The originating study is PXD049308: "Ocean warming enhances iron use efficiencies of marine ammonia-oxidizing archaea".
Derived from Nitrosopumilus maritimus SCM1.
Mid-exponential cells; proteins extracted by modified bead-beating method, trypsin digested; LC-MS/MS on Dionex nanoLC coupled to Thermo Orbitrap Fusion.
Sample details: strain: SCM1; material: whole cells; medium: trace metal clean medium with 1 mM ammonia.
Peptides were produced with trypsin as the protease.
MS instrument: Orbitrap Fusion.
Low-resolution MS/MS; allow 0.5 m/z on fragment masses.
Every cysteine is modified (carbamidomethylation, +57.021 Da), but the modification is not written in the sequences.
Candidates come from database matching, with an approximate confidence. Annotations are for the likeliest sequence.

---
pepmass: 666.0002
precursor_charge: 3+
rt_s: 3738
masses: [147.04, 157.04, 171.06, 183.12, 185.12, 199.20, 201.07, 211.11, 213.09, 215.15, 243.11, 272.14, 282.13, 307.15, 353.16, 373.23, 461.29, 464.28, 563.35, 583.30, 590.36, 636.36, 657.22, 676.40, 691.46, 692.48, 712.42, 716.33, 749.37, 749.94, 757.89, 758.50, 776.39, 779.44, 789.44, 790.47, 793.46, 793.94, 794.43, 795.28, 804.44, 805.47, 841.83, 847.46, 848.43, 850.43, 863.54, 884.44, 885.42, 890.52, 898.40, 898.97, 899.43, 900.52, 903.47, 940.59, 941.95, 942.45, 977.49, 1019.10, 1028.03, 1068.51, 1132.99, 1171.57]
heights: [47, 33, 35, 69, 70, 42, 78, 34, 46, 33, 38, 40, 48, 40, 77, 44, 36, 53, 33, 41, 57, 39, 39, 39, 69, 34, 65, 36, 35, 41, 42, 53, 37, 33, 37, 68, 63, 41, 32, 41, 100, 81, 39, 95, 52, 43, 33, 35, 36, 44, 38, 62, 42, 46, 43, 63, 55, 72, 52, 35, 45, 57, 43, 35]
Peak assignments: {"147.04": "y1", "201.07": "b2", "272.14": "b3", "307.15": "y2", "583.30": "y4", "712.42": "y5", "898.40": "y16 2+", "940.59": "y7", "941.95": "y17 2+", "1068.51": "y9", "1171.57": "b12"}
Best match: ISAISHGYVGADLEYLCK (99%)
Modifications: only the fixed ones; Cleavages seen: 10 of 17; Protein: AAA family ATPase, CDC48 subfamily (Nmar_0101, A9A140); Protein positions: 372-389; Species: Nitrosopumilus maritimus